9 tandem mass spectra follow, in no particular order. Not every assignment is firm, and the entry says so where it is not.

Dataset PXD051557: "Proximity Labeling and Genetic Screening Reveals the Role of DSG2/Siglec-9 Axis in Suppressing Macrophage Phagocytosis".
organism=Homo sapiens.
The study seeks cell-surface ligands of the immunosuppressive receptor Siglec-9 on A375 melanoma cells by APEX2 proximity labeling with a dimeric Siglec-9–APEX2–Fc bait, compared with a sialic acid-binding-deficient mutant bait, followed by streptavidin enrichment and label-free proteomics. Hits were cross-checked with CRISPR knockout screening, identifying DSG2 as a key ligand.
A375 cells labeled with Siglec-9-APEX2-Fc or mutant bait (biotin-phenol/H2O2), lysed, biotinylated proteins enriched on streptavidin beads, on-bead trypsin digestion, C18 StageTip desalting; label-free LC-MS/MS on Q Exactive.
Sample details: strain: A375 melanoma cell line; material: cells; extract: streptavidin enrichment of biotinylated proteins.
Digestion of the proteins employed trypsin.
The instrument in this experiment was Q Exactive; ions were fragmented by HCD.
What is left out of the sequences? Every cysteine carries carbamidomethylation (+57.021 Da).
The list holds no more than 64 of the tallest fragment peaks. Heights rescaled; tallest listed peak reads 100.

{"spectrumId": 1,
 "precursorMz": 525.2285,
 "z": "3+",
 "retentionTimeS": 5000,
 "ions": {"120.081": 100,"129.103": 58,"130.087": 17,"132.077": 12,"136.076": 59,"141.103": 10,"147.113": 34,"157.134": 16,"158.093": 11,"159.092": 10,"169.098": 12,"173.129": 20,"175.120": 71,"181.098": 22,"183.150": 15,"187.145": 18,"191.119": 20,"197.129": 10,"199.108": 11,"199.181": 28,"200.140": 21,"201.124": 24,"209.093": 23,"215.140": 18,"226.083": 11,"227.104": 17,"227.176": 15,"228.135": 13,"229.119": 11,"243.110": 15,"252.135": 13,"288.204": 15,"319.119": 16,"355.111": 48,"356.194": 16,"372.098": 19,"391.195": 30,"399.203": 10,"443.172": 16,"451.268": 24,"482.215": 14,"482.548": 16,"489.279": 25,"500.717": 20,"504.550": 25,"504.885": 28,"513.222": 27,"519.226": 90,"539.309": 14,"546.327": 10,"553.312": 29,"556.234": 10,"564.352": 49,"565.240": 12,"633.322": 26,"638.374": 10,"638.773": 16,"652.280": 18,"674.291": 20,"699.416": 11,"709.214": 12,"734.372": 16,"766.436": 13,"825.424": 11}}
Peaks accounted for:
  175.12 y1
  391.20 y3
  633.32 y5
  734.37 y6
  500.72 y8++
  565.24 y9++
  638.77 y10++
  674.29 y11++
  482.22 y12+++
  227.10 b2
  158.09 y1-NH3
  209.09 b2-H2O
  709.21 b6-H2O
  199.11 a2
  519.23 precursor-H2O+++
  120.08 Imm-F
  482.55 y12+++ isotope
Peptide call: EPAFEDITLESER + a calcium ion in place of two protons (+37.947 Da) (site open)
Chance of being right: 0.90

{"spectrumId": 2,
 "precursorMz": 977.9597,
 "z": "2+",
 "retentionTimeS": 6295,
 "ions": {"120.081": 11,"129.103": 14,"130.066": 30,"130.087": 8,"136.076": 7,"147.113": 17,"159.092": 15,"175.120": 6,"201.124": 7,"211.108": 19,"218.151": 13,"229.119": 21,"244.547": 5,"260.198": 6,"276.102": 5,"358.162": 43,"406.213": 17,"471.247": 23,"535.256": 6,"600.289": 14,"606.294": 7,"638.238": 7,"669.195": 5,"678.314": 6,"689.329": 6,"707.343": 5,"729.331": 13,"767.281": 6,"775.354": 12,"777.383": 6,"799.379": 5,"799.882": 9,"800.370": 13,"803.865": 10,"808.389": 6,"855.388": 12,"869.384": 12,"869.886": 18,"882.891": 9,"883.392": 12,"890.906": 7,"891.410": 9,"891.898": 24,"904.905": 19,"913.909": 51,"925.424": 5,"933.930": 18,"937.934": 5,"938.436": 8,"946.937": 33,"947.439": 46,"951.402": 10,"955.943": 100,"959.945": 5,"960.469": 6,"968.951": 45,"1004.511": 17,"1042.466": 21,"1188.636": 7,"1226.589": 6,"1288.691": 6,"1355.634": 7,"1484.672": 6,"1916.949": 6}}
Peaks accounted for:
  147.11 y1
  218.15 y2
  406.21 y4
  535.26 y5
  606.29 y6
  707.34 y7
  808.39 y8
  1004.51 y10
  1188.64 y12
  767.28 b6
  951.40 b8
  129.10 y1-H2O
  130.09 y1-NH3
  201.12 y2-NH3
  689.33 y7-H2O
  968.95 precursor-H2O++
Peptide call: S(ph)VELEEALPVTTAEGMAK
Chance of being right: 0.85
Molecular formula: C80H136N19O33PS
Precursor error: +2.2 ppm
Backbone bonds with an ion: 9 of 17
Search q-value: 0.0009

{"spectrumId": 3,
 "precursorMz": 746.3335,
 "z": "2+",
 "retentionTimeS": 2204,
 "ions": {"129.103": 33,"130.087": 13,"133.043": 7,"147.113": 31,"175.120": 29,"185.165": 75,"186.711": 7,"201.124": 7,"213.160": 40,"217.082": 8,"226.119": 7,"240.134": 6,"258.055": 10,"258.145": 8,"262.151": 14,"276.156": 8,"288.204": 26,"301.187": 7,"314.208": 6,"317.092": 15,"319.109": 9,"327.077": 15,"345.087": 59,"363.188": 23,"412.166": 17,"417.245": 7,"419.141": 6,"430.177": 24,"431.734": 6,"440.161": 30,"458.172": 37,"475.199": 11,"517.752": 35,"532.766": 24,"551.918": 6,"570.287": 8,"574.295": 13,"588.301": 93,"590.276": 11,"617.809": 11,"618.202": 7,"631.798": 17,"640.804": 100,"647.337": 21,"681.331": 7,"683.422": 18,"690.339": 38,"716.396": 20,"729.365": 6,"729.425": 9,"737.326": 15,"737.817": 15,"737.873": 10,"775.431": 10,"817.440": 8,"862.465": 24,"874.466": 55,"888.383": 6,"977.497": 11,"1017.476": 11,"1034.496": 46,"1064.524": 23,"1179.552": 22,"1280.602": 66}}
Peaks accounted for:
  147.11 y1
  276.16 y2
  363.19 y3
  588.30 y5
  716.40 y6
  817.44 y7
  874.47 y8
  1034.50 y9
  517.75 y9++
  574.30 y10++
  617.81 y11++
  258.06 b2
  345.09 b3
  458.17 b4
  618.20 b5
  129.10 y1-H2O
  130.09 y1-NH3
  258.15 y2-H2O
  570.29 y5-H2O
  1017.48 y9-NH3
  327.08 b3-H2O
  440.16 b4-H2O
  133.04 a1
  317.09 a3
  430.18 a4
  737.33 precursor-H2O++
  737.82 precursor-NH3++
  201.12 int(SL)
  217.08 int(SE)
  226.12 int(PQ)
  319.11 int(CGT)
Peptide call: CN(-nh3)SLCGTKPQSEK
Chance of being right: 0.90
Molecular formula: C59H98N18O23S2
Precursor error: +2.1 ppm
Backbone bonds with an ion: 10 of 12
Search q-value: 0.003

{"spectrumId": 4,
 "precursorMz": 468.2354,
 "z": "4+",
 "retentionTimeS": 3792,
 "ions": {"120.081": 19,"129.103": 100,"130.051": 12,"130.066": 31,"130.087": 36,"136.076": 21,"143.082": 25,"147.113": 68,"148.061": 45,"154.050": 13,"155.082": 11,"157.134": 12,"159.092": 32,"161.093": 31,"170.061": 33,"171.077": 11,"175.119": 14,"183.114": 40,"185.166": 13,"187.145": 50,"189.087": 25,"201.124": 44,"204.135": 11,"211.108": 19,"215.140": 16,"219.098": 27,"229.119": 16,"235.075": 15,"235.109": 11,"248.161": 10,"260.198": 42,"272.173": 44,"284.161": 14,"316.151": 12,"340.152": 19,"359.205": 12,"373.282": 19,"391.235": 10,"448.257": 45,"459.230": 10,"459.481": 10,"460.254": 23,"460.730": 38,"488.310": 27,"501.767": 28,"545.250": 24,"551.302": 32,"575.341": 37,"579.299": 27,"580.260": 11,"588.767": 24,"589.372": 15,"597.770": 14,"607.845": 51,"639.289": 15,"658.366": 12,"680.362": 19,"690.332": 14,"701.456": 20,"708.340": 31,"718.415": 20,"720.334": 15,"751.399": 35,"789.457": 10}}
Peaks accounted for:
  147.11 y1
  260.20 y2
  373.28 y3
  187.15 y3++
  488.31 y4
  575.34 y5
  597.77 b11++
  129.10 y1-H2O
  130.09 y1-NH3
  751.40 b7-NH3
  545.25 b10-H2O++
  588.77 b11-H2O++
  639.29 b12-H2O++
  284.16 int(PSV)
  316.15 int(SDI)
Peptide call: VKEPSVQEATSTSDILK with a calcium ion in place of two protons (+37.947 Da); the site is not settled
Chance of being right: 0.40

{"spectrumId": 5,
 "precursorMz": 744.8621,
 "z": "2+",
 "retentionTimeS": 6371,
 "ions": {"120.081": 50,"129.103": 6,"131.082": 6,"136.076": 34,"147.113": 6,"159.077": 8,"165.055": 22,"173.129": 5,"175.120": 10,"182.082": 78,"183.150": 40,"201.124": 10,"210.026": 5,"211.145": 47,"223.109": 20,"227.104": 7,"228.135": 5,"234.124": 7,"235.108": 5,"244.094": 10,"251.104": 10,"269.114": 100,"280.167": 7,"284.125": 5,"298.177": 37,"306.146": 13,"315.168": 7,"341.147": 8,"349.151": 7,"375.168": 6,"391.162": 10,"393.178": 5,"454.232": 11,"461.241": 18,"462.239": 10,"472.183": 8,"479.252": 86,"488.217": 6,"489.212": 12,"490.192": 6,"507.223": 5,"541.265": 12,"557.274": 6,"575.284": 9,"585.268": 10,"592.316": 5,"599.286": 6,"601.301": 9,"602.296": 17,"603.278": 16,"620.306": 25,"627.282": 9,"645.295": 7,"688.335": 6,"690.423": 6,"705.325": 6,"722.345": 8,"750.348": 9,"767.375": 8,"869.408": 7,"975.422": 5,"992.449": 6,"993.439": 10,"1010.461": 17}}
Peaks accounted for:
  182.08 y1
  269.11 y2
  479.25 y4
  722.35 y7
  869.41 y8
  159.08 b2
  306.15 b3
  393.18 b4
  507.22 b5
  620.31 b6
  767.38 b7
  1010.46 b10
  251.10 y2-H2O
  461.24 y4-H2O
  375.17 b4-H2O
  489.21 b5-H2O
  490.19 b5-NH3
  602.30 b6-H2O
  603.28 b6-NH3
  750.35 b7-NH3
  992.45 b10-H2O
  993.44 b10-NH3
  131.08 a2
  592.32 a6
  173.13 int(LS-CO)
  183.15 int(PL-CO)
  201.12 int(LS)
  211.15 int(PL)
  227.10 int(EP)
  228.14 int(NL)
  235.11 int(FS)
  244.09 int(GGE)
  280.17 int(PLS-H2O)
  284.13 int(GEP)
  298.18 int(PLS)
  315.17 int(SNL)
  341.15 int(GGEP)
  349.15 int(FSN)
  391.16 int(FGGE)
  462.24 int(FSNL)
  120.08 Imm-F
  136.08 Imm-Y
Peptide call: SAFSNLFGGEPLSY
Chance of being right: 0.90
Molecular formula: C69H97N15O22
Precursor error: +11.0 ppm
Backbone bonds with an ion: 9 of 13
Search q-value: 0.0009
Termini: one end was not made by the enzyme

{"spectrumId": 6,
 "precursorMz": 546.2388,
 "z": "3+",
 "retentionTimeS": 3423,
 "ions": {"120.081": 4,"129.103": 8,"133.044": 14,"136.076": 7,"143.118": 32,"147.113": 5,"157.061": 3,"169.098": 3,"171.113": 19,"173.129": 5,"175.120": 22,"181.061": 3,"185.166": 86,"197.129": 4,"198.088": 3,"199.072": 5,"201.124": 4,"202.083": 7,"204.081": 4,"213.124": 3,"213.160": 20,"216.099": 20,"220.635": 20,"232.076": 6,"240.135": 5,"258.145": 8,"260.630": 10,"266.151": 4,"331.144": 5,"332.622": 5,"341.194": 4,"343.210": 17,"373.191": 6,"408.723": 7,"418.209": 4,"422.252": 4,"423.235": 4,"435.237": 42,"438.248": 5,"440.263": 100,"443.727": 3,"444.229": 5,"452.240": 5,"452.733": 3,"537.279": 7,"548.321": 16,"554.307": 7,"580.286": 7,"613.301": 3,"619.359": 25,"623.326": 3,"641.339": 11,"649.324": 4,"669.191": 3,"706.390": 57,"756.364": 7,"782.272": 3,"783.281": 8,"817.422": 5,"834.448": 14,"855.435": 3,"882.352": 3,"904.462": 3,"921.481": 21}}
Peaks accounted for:
  175.12 y1
  343.21 y3
  440.26 y4
  220.64 y4++
  554.31 y5
  641.34 y6
  756.36 y7
  855.44 y8
  213.16 b2
  373.19 b3
  444.23 b4
  782.27 b7
  422.25 y4-H2O
  423.24 y4-NH3
  537.28 y5-NH3
  623.33 y6-H2O
  185.17 a2
  143.12 int(AV-CO)
  169.10 int(PA)
  171.11 int(AV)
  202.08 int(SN)
  204.08 int(CA-CO)
  232.08 int(CA)
  266.15 int(PPA)
  331.14 int(VCA)
  133.04 Imm-C(cam)
Peptide call: LVCAVDAVDSNPPAR and an iron(III) ion in place of three protons (+52.911 Da), position not fixed by the fragments
Chance of being right: 0.90

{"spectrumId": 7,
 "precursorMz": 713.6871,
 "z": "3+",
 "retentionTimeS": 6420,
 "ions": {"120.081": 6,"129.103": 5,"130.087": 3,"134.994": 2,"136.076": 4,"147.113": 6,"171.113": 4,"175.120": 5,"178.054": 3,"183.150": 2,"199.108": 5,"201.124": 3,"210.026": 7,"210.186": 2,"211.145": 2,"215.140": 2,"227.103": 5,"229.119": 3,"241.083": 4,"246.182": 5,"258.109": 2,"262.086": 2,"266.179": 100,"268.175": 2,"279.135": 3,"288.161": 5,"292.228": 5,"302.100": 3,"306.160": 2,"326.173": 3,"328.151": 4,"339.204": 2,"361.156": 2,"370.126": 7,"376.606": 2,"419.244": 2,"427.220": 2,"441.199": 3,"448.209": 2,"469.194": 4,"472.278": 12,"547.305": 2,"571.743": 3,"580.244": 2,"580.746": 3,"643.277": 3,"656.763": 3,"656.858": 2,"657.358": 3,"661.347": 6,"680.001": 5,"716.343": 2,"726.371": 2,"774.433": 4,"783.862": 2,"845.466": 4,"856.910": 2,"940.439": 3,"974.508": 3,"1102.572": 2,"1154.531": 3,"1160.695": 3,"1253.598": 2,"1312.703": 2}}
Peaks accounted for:
  175.12 y1
  306.16 y2
  419.24 y3
  547.31 y4
  661.35 y5
  774.43 y6
  845.47 y7
  974.51 y8
  1102.57 y9
  1312.70 y11
  656.86 y11++
  258.11 b2
  241.08 b2-NH3
  370.13 b3-NH3
  469.19 b4-NH3
  657.36 y11++ isotope
Peptide call: QEEVEQ(-nh3)TPLQEALNQLMR
Chance of being right: 0.60
Competing matches: Q(-nh3)EEVEQTPLQEALNQLMR - 0.10
The site of the modification is ambiguous.

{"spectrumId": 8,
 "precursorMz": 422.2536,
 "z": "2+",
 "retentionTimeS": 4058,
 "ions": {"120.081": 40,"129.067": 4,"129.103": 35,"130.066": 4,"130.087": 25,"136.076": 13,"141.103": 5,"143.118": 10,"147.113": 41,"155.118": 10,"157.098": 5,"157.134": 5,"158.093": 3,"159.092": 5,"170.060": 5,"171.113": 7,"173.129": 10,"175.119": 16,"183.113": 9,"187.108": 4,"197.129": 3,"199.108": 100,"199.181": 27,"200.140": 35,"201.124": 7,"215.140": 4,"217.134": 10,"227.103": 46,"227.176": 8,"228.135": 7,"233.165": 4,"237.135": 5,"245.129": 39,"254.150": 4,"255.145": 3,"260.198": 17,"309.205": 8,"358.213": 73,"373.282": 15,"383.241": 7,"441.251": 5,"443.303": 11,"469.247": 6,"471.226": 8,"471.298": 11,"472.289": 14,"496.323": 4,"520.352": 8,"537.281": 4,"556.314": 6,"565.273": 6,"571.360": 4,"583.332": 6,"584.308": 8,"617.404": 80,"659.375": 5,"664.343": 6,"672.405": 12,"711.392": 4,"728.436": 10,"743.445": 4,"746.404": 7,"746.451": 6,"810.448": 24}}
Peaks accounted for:
  147.11 y1
  260.20 y2
  373.28 y3
  520.35 y4
  617.40 y5
  309.21 y5++
  746.45 y6
  227.10 b2
  471.23 b4
  584.31 b5
  129.10 y1-H2O
  130.09 y1-NH3
  728.44 y6-H2O
  199.11 a2
  556.31 a5
  199.18 int(LI-CO)
  217.13 int(PF-CO)
  227.18 int(LI)
  245.13 int(PF)
  358.21 int(PFL)
  471.30 int(PFLI)
  120.08 Imm-F
Peptide call: PEPFLIK
Chance of being right: 0.99
Molecular formula: C42H66N8O10
Precursor error: +2.9 ppm
Backbone bonds with an ion: 6 of 6
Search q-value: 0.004
Termini: one end was not made by the enzyme

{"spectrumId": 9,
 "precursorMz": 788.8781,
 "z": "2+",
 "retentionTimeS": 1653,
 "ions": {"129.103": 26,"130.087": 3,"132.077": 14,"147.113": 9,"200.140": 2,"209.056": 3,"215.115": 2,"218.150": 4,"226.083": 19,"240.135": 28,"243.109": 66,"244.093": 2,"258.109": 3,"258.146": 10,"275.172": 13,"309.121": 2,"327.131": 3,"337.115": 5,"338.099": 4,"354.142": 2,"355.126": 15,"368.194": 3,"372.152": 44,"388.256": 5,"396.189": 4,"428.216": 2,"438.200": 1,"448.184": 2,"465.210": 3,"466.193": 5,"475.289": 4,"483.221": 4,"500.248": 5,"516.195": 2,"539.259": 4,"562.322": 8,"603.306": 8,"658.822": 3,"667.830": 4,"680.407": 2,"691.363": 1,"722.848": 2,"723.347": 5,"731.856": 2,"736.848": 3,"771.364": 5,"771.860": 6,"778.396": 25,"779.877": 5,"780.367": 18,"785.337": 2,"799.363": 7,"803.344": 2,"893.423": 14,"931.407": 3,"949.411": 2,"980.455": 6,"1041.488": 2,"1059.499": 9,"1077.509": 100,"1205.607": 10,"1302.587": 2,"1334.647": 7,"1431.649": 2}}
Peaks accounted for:
  147.11 y1
  218.15 y2
  275.17 y3
  388.26 y4
  475.29 y5
  562.32 y6
  691.36 y7
  778.40 y8
  893.42 y9
  980.46 y10
  1077.51 y11
  539.26 y11++
  1205.61 y12
  603.31 y12++
  1334.65 y13
  667.83 y13++
  731.86 y14++
  243.11 b2
  372.15 b3
  500.25 b4
  799.36 b7
  1302.59 b12
  129.10 y1-H2O
  130.09 y1-NH3
  200.14 y2-H2O
  258.15 y3-NH3
  1059.50 y11-H2O
  658.82 y13-H2O++
  722.85 y14-H2O++
  723.35 y14-NH3++
  226.08 b2-NH3
  354.14 b3-H2O
  355.13 b3-NH3
  483.22 b4-NH3
  215.12 a2
  771.36 a7
  779.88 precursor-H2O++
  780.37 precursor-NH3++
  258.11 int(QE)
  428.22 int(KPSN(deam))
  516.20 int(PSN(deam)SE)
Peptide call: NQEKPSN(deam)SESSLGAK
Chance of being right: 0.99
Molecular formula: C63H105N19O28
Precursor error: +2.5 ppm
Backbone bonds with an ion: 14 of 14
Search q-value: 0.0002